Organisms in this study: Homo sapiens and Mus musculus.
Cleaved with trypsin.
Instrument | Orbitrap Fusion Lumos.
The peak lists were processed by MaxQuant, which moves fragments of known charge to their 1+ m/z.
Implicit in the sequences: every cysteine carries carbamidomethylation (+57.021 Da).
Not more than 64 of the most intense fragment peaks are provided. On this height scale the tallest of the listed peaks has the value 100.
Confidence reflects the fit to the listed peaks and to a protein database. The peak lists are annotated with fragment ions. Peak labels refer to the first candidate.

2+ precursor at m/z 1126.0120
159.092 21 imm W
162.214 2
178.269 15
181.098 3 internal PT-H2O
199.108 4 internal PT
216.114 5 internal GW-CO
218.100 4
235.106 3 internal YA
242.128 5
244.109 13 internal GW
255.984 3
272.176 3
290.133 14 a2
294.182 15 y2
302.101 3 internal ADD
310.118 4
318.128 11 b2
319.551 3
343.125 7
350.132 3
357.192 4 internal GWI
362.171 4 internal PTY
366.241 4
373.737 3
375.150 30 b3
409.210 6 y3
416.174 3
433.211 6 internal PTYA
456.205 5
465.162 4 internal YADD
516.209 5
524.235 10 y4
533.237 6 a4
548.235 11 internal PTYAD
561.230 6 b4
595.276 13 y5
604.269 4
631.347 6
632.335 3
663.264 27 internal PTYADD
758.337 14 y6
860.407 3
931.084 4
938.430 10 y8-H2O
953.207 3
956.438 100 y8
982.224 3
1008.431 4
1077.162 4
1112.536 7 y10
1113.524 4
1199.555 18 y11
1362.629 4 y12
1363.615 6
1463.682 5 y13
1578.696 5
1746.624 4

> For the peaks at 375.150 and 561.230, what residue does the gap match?
Gap of 186.080 observed, consistent with residue mass 186.079 for tryptophan (W).

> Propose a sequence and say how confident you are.
WMGWINTYSGVPTYADDFK, probability 99%

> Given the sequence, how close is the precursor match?
The error is +0.1 ppm relative to the theoretical m/z of 1126.0119.

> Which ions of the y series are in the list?
y2, y3, y4, y5, y6, y8, y10, y11, y12 and y13.

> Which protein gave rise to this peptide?
Immunoglobulin heavy variable V9-3 (Ighv9-3, A0A0B4J1J5, Mus musculus), residues 66 to 84.

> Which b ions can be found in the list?
b2, b3 and b4.